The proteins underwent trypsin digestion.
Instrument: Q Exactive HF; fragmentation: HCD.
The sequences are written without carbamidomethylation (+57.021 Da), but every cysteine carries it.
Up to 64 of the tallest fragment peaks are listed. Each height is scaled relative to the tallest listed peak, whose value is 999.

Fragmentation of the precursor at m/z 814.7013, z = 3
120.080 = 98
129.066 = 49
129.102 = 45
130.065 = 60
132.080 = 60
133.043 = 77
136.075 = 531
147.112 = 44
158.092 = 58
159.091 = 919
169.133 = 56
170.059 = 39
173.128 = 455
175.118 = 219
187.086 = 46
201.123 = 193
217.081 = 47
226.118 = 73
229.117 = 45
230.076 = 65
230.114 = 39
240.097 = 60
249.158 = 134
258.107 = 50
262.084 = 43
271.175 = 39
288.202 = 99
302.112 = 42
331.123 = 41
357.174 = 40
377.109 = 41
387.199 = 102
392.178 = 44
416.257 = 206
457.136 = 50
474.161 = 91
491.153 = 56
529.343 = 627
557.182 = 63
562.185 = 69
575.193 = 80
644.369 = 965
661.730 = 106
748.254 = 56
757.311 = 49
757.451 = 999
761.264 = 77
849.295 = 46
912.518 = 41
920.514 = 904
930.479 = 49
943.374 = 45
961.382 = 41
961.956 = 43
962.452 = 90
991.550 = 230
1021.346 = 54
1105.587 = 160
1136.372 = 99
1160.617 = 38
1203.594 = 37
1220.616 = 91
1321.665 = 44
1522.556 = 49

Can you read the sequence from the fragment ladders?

The precursor ion at m/z 814.7013 carries charge 3+, so its neutral mass is 2441.082 Da.

Stepping through the y ions from the C-terminus, beginning from water plus a proton (19.018):
y1 175.118: +156.100 = R
y2 288.202: +113.084 = L/I
y3 416.257: +128.055 = Q
y4 529.343: +113.086 = L/I
y5 644.369: +115.026 = D
y6 757.451: +113.082 = L/I
y7 920.514: +163.063 = Y
y8 991.550: +71.036 = A
y9 1105.587: +114.037 = N
y10 1220.616: +115.029 = D
y11 1321.665: +101.049 = T
Last y ion to MH+: 1120.42 = an unassigned stretch

Reading from the N-terminal end, the b series starts at a proton (1.007):
b2 201.123: +200.116 = possibly L/I + S, or T + V
b3 387.199: +186.076 = W
b ion 961.382: +574.183 = an unassigned stretch
b ion 1522.556: +561.174 = an unassigned stretch

Given the precursor mass, the b ion at 961.382 and the y ion at 1321.665 break bonds that are 160.05 apart: C(+57.02)

Result: {200.116}W{574.183}CTDNAYLDLQLR, incomplete where a mass is shown. L = Leu or Ile.

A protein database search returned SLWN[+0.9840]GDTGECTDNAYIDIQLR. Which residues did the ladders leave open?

200.116: SL, 200.116 by calculation
574.183: N[+0.9840]GDTGE, 574.187 by calculation
The whole peptide comes to 2441.081 Da, against 2441.082 measured.

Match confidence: fairly high
Peak annotations: 133.043 = imm C(cam) | 136.075 = imm Y | 158.092 = y1-NH3 | 159.091 = imm W | 173.128 = a2 | 175.118 = y1 | 201.123 = b2 | 217.081 = int(DT) | 229.117 = int(ID) | 230.076 = int(DN) | 262.084 = int(CT) | 271.175 = y2-NH3 | 288.202 = y2 | 302.112 = int(WN[+0.9840]) | 331.123 = int(TDN) | 357.174 = int(DIQ) | 377.109 = int(CTD) | 387.199 = b3 | 392.178 = int(YID) | 416.257 = y3 | 474.161 = int(WN[+0.9840]GD) | 491.153 = int(CTDN) | 529.343 = y4 | 644.369 = y5 | 757.311 = b7-H2O | 757.451 = y6 | 920.514 = y7 | 943.374 = b9-H2O | 961.382 = b9 | 991.550 = y8 | 1105.587 = y9 | 1203.594 = y10-NH3 | 1220.616 = y10 | 1321.665 = y11 | 1522.556 = b14